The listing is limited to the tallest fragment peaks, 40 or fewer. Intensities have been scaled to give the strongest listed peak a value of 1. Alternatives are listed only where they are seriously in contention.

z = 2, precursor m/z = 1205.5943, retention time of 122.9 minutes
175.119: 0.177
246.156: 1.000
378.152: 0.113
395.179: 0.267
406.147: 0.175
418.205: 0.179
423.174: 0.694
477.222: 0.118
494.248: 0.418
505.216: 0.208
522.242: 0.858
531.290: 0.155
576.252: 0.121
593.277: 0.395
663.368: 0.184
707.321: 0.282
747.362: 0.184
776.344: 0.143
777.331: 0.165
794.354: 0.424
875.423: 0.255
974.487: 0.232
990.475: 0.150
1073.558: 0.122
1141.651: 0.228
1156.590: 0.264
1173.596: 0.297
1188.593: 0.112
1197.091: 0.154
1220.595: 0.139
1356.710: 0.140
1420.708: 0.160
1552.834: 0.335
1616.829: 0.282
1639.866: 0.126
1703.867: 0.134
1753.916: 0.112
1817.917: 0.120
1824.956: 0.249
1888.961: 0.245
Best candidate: NGNHVANSPVSIM[+15.9949]VVQSEIGDAR, high, 99%
Calculated monoisotopic mass: 2409.1707 Da; Bonds covered: 15 of 22; Protein: Filamin-B (FLNB, O75369); Location: 1981-2003; Order taken from the database: N1-H4, P9-V10, S11-I12, S17-E18, G20-D21
Assigned peaks:
246.156 → y2
522.242 → b5
423.174 → b4
794.354 → b8
494.248 → a5
593.277 → b6
1552.834 → y15-CH4SO
1173.596 → parent-CH4SO++
707.321 → b7
1616.829 → y15
395.179 → a4
1156.590 → y11-CH4SO
875.423 → y8
1824.956 → y18-CH4SO
974.487 → y9
505.216 → b5-NH3
747.362 → y7
418.205 → y4
175.119 → y1
406.147 → b4-NH3
777.331 → b8-NH3
1420.708 → y13
531.290 → y5
990.475 → b10
776.344 → b8-H2O
1356.710 → y13-CH4SO
1220.595 → y11
1703.867 → y16
1639.866 → y16-CH4SO
1073.558 → y10
576.252 → b6-NH3
1817.917 → y17
1753.916 → y17-CH4SO

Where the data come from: Sampled organism(s): Homo sapiens. Conditions of this sample: material: cell line; strain: OVCAR5. Enzymatic digestion was performed using trypsin. Precursors were fragmented using HCD.